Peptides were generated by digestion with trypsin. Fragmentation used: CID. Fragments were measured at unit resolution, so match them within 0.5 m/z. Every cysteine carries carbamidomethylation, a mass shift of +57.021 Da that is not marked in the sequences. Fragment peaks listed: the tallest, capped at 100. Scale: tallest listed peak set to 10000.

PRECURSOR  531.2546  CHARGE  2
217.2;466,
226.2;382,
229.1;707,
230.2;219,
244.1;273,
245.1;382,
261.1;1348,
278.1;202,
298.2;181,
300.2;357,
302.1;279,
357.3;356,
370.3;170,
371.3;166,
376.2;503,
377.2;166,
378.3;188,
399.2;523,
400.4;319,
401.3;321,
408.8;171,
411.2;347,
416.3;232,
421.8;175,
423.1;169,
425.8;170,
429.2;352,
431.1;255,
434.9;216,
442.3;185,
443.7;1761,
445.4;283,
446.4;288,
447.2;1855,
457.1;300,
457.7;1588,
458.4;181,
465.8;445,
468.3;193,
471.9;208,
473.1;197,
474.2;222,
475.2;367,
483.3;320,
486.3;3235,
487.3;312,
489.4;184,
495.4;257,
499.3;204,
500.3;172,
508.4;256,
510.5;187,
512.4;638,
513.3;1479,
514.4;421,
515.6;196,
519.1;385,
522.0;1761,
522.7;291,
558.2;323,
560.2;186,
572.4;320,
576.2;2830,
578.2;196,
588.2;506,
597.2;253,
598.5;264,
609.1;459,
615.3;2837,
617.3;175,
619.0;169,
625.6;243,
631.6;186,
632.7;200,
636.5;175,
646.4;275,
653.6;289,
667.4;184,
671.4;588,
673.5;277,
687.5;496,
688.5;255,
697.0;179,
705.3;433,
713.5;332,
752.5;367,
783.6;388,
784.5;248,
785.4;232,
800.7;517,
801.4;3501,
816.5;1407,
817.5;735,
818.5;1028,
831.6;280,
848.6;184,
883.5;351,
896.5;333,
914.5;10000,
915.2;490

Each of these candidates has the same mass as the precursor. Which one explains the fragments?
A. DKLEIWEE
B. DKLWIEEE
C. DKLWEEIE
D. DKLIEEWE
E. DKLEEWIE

E, sequence DKLEEWIE. Totals of matched b and y ions: 11 for A, 9 for B, 11 for C, 8 for D and 14 for E.

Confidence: 0.90
Annotation: b(2)-H2O = 226.2, y(2) = 261.1, b(3) = 357.3, y(3)-H2O = 429.2, y(3) = 447.2, b(7)++ = 457.7, b(4) = 486.3, b(4) 13C = 487.3, parent-H2O++ = 522.0, y(4) = 576.2, b(5) = 615.3, y(5) = 705.3, b(6) = 801.4, y(6) = 818.5, b(7)-H2O = 896.5, b(7) = 914.5